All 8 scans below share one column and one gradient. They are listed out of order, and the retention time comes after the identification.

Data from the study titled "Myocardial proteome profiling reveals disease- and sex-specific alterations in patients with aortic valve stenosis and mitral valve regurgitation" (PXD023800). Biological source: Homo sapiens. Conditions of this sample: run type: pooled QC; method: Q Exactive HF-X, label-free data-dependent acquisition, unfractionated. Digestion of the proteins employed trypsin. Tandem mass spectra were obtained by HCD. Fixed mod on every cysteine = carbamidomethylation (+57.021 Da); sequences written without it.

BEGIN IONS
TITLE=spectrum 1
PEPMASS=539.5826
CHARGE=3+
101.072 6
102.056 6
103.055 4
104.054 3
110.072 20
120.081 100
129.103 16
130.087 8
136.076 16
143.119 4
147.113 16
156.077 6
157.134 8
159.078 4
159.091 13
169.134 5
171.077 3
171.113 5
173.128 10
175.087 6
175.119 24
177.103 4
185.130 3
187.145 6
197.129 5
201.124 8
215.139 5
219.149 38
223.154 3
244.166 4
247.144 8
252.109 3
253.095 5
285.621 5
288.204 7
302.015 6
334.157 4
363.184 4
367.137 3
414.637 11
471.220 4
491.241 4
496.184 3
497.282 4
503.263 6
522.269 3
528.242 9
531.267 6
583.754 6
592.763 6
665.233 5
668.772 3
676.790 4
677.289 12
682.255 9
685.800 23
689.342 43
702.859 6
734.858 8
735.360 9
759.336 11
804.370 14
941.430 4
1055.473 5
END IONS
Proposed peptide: VFWENHDPTQGMR (confidence 0.99)
Assignments: Q immonium at 101.072, E immonium at 102.056, M immonium at 104.054, H immonium at 110.072, F immonium at 120.081, W immonium at 159.091, y1 at 175.119, a2 at 219.149, b2 at 247.144, NH internal at 252.109, HD internal at 253.095, FW internal at 334.157, y3 at 363.184, NHD internal at 367.137, y8^2 at 471.220, y4 at 491.241, ENHD internal at 496.184, y9^2 at 528.242, y10-H2O^2 at 583.754, y10^2 at 592.763, y11-H2O^2 at 676.790, y11-NH3^2 at 677.289, y11^2 at 685.800, y6 at 689.342, y12^2 at 759.336, y7 at 804.370, y8 at 941.430, y9 at 1055.473
RT (min): 113.2

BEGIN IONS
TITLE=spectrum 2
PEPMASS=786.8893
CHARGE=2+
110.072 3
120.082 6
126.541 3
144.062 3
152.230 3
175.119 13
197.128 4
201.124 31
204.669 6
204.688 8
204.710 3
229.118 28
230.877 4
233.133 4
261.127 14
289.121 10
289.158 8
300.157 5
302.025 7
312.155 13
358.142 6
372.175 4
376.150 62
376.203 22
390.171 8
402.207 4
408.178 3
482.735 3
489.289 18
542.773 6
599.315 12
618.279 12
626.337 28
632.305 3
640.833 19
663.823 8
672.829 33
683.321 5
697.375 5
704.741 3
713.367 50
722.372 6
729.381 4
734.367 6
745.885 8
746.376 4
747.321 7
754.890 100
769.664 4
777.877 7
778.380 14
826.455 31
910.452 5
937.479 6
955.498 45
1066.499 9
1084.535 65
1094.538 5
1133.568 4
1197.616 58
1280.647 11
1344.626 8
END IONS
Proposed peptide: DIM(ox)LEELSHLSNR (confidence 0.99)
Assignments: H immonium at 110.072, y1 at 175.119, a2 at 201.124, b2 at 229.118, IM(ox)-CO internal at 233.133, IM(ox) internal at 261.127, y2 at 289.158, b3-CH4SO at 312.155, b3-H2O at 358.142, LEE internal at 372.175, b3 at 376.150, M(ox)LE internal at 390.171, y9^2 at 542.773, y10^2 at 599.315, b5 at 618.279, y5 at 626.337, y11-CH4SO^2 at 640.833, y11-H2O^2 at 663.823, y11^2 at 672.829, b6-CH4SO at 683.321, y12-CH4SO^2 at 697.375, y6 at 713.367, y12^2 at 729.381, b6 at 747.321, precursor-CH4SO^2 at 754.890, precursor-H2O^2 at 777.877, precursor-NH3^2 at 778.380, y7 at 826.455, y8-H2O at 937.479, y8 at 955.498, b9-H2O at 1066.499, y9 at 1084.535, y10 at 1197.616
RT (min): 143.6

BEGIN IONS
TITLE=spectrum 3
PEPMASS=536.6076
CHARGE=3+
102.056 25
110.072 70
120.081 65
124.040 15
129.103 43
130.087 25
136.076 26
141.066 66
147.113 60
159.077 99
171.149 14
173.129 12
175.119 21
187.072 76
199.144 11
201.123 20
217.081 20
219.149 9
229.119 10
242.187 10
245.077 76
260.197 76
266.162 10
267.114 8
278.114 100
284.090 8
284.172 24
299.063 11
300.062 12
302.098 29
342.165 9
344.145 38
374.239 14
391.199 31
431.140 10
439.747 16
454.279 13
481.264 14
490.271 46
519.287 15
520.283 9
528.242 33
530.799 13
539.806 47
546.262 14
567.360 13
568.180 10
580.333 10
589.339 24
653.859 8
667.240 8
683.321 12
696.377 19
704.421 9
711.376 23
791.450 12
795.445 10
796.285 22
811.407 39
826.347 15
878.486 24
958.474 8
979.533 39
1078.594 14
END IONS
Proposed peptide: GEDEVVTSSHLAVHK (confidence 0.99)
Assignments: E immonium at 102.056, H immonium at 110.072, y1-H2O at 129.103, y1-NH3 at 130.087, y1 at 147.113, a2 at 159.077, VV-CO internal at 171.149, VT-CO internal at 173.129, b2 at 187.072, VV internal at 199.144, VT internal at 201.123, ED-CO internal at 217.081, EV internal at 229.119, ED internal at 245.077, y2-H2O at 266.162, b3-H2O at 284.090, y2 at 284.172, b3 at 302.098, DEV internal at 344.145, b4 at 431.140, y8^2 at 439.747, y4 at 454.279, y9-H2O^2 at 481.264, y9^2 at 490.271, y10-H2O^2 at 530.799, y10^2 at 539.806, y5 at 567.360, y11-H2O^2 at 580.333, y11^2 at 589.339, y12^2 at 653.859, y6 at 704.421, y13^2 at 711.376, y7 at 791.450, y8 at 878.486, y9 at 979.533, y10 at 1078.594
RT (min): 53.6

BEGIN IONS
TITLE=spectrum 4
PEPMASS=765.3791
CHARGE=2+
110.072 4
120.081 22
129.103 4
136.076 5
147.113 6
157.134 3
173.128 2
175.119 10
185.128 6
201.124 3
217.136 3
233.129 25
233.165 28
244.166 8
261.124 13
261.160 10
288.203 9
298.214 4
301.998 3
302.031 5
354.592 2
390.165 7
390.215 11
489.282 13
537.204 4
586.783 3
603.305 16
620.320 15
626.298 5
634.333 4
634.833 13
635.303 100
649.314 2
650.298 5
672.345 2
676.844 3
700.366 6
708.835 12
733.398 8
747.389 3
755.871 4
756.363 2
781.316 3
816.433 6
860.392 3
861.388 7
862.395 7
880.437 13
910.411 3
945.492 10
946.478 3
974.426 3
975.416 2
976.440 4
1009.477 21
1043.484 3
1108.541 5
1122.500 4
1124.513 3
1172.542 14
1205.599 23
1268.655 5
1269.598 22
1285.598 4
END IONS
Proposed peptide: IFPYEM(ox)LMVTNR (confidence 0.99)
Assignments: F immonium at 120.081, Y immonium at 136.076, VT-CO internal at 173.128, y1 at 175.119, VT internal at 201.124, PY-CO internal at 233.129, a2 at 233.165, PY internal at 261.124, b2 at 261.160, PYE internal at 390.165, y3 at 390.215, y4 at 489.282, PYEM(ox) internal at 537.204, y9^2 at 586.783, y10-CH4SO^2 at 603.305, y5 at 620.320, y10-H2O^2 at 626.298, y10^2 at 635.303, y11^2 at 708.835, y6 at 733.398, precursor-H2O^2 at 756.363, y7 at 880.437, y8 at 1009.477, y9-CH4SO at 1108.541, y9 at 1172.542, y10-CH4SO at 1205.599, y10 at 1269.598
RT (min): 169.2

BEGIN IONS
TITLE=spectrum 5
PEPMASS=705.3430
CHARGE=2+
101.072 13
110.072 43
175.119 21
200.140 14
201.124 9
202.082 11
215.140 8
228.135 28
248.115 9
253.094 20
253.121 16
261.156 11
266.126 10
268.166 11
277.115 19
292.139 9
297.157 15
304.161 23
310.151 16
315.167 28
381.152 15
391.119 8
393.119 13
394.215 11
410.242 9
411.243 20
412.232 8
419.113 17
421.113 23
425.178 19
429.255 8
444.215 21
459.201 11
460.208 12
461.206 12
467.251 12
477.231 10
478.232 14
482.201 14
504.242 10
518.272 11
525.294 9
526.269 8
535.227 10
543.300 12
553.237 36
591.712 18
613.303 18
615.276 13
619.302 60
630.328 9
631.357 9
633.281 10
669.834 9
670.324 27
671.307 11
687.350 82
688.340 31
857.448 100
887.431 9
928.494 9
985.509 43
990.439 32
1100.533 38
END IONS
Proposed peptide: ATHDGAPELGAGGTR (confidence 0.99)
Assignments: H immonium at 110.072, y1 at 175.119, b3-H2O at 292.139, b3 at 310.151, HDGA internal at 381.152, b4 at 425.178, y5-NH3 at 444.215, b5 at 482.201, y6 at 518.272, b6-H2O at 535.227, b6 at 553.237, y13^2 at 619.302, y7 at 631.357, y14^2 at 669.834, y9 at 857.448, y10 at 928.494, y11 at 985.509, y12 at 1100.533
RT (min): 28.5

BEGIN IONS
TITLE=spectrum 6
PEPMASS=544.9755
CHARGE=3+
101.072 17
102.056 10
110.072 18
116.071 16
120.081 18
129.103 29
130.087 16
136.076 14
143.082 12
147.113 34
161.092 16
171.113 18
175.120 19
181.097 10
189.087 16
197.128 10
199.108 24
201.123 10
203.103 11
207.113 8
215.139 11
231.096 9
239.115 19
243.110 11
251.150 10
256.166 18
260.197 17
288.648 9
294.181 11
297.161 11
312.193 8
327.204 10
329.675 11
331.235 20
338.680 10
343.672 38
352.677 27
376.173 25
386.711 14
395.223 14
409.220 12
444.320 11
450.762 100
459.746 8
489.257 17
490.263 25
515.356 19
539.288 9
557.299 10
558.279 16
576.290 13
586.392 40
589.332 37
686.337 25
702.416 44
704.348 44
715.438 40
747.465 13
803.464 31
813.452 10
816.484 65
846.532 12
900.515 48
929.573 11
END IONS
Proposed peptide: THHLSQITEAALALK (confidence 0.99)
Assignments: Q immonium at 101.072, E immonium at 102.056, H immonium at 110.072, y1-H2O at 129.103, y1-NH3 at 130.087, AA internal at 143.082, y1 at 147.113, IT-H2O internal at 197.128, LS internal at 201.123, TE-CO internal at 203.103, IT internal at 215.139, TE internal at 231.096, b2 at 239.115, HL internal at 251.150, AAL internal at 256.166, y2 at 260.197, b5^2 at 288.648, AALA internal at 327.204, y3 at 331.235, b6-H2O^2 at 343.672, b6^2 at 352.677, b3 at 376.173, b7^2 at 409.220, y4 at 444.320, b8^2 at 459.746, b4 at 489.257, y5 at 515.356, b5-H2O at 558.279, b5 at 576.290, y6 at 586.392, b6-H2O at 686.337, b6 at 704.348, y7 at 715.438, y8 at 816.484, y9 at 929.573
RT (min): 104.0

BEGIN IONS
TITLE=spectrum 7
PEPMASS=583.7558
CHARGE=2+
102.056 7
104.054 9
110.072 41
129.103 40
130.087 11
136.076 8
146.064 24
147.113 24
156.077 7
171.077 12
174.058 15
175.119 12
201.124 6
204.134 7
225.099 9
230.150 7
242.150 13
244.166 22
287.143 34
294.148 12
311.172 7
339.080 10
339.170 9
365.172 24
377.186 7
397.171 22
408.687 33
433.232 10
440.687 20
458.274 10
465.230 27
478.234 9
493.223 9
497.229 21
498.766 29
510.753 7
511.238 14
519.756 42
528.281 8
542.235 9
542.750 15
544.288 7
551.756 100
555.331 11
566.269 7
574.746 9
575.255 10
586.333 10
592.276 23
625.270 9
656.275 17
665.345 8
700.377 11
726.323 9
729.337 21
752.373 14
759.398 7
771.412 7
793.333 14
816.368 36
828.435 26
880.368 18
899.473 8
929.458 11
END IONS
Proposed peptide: (ac)-MLSHNTM(ox)M(ox)K (confidence 0.99)
Assignments: M immonium at 104.054, H immonium at 110.072, y1-H2O at 129.103, y1-NH3 at 130.087, a1 at 146.064, y1 at 147.113, b1 at 174.058, y2-CH4SO at 230.150, b2 at 287.143, y2 at 294.148, y6-CH4SO^2 at 365.172, y3-CH4SO at 377.186, y6^2 at 397.171, y7-CH4SO^2 at 408.687, y7^2 at 440.687, y8-CH4SO^2 at 465.230, y4-CH4SO at 478.234, b4-H2O at 493.223, y8^2 at 497.229, b4 at 511.238, y4 at 542.235, precursor-CH4SO^2 at 551.756, precursor-H2O^2 at 574.746, y5-CH4SO at 592.276, y5 at 656.275, b6 at 726.323, y6-CH4SO at 729.337, y6 at 793.333, y7-CH4SO at 816.368, y7 at 880.368, y8-CH4SO at 929.458
RT (min): 29.8

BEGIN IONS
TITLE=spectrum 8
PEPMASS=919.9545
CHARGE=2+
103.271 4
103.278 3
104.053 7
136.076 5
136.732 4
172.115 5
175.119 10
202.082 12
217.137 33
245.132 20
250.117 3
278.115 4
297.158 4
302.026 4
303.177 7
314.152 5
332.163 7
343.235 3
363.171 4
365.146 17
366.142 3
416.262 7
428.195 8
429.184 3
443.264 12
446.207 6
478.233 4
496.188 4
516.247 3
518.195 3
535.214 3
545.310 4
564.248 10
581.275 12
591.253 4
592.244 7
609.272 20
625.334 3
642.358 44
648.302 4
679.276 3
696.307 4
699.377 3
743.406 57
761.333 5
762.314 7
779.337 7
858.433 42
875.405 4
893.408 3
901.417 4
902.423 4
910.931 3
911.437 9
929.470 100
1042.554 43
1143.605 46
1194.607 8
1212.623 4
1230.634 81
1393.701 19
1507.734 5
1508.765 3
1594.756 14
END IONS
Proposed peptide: MLSNYSTIADTPEIQR (confidence 0.99)
Assignments: M immonium at 104.053, Y immonium at 136.076, y1 at 175.119, SN internal at 202.082, a2 at 217.137, b2 at 245.132, NY-CO internal at 250.117, NY internal at 278.115, y2 at 303.177, b3-H2O at 314.152, b3 at 332.163, SNY internal at 365.146, y3 at 416.262, b4-H2O at 428.195, b4-NH3 at 429.184, b4 at 446.207, LSNY internal at 478.233, y4 at 545.310, a5 at 581.275, b5-H2O at 591.253, b5-NH3 at 592.244, b5 at 609.272, y5-NH3 at 625.334, y5 at 642.358, b6-NH3 at 679.276, b6 at 696.307, y6 at 743.406, b7-H2O at 779.337, y7 at 858.433, b8-NH3 at 893.408, precursor-NH3^2 at 911.437, y8 at 929.470, y9 at 1042.554, y10 at 1143.605, y11-H2O at 1212.623, y11 at 1230.634, y12 at 1393.701, y13 at 1507.734, y14 at 1594.756
RT (min): 130.5